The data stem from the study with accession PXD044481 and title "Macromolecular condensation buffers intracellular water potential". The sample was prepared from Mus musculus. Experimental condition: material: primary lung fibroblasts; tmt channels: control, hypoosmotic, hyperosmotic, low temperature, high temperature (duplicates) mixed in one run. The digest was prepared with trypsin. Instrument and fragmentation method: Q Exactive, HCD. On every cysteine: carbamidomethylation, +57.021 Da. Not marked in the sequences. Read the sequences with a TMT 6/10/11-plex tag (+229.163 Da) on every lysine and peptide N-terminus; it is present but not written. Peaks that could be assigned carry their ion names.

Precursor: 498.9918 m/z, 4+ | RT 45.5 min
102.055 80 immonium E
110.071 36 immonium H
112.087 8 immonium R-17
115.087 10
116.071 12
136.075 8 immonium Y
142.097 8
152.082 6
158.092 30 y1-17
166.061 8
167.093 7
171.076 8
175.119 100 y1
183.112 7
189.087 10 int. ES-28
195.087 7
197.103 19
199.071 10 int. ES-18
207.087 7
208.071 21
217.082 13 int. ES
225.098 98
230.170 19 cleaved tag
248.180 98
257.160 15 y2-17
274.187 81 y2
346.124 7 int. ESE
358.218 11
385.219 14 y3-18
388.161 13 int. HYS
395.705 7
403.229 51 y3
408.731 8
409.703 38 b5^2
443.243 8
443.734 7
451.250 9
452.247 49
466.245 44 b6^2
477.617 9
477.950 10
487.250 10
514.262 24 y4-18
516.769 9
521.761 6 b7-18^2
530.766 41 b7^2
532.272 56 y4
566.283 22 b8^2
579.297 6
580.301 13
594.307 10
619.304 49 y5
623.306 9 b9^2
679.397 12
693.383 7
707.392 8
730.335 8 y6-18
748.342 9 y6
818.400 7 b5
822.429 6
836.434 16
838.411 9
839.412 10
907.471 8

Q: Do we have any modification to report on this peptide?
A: No modification to report.

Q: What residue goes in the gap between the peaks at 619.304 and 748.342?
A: A residue mass of 129.043, that of glutamate (E), matches the observed gap of 129.038.

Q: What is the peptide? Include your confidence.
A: SHYSNIEANESEEVR (confidence 0.99)

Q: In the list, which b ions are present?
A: b5, b6, b7, b8 and b9.

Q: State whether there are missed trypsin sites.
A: There are none.

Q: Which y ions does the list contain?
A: y1, y2, y3, y4, y5 and y6.

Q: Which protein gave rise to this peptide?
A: Calpain small subunit 1 (Capns1, O88456), residues 85 to 99.